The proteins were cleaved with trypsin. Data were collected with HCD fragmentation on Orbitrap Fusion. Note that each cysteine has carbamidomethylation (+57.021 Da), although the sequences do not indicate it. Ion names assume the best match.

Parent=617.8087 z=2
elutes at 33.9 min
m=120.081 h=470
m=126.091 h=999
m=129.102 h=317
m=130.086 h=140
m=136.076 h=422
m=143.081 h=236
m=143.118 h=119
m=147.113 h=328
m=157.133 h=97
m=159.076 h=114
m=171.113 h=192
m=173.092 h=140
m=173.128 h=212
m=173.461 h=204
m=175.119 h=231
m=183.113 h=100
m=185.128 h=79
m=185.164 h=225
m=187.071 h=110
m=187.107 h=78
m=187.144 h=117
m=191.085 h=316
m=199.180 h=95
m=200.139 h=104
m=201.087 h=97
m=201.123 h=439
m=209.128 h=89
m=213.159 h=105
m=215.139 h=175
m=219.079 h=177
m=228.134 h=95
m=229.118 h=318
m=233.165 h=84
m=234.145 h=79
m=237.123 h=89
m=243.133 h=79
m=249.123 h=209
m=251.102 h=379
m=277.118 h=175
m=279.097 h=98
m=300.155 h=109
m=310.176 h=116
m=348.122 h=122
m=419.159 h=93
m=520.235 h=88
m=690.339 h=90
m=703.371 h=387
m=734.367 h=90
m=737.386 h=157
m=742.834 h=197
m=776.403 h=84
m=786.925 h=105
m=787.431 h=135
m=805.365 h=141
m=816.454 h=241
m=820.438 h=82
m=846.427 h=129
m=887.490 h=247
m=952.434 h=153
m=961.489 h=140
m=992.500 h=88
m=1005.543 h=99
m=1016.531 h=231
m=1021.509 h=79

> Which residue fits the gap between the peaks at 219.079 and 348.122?
Observed difference: 129.043. Matching residue: glutamate (E). Residue mass: 129.043.

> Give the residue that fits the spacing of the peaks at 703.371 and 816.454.
The step is 113.083; leucine or isoleucine (L/I) has residue mass 113.084 and matches it.

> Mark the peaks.
y1	175.119
a2	191.085
b2	219.079
b3	348.122
b4	419.159
y6	703.371
y7	816.454
y8	887.490
y9	1016.531

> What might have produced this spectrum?
SMEAISEQALR
Certainty: 99%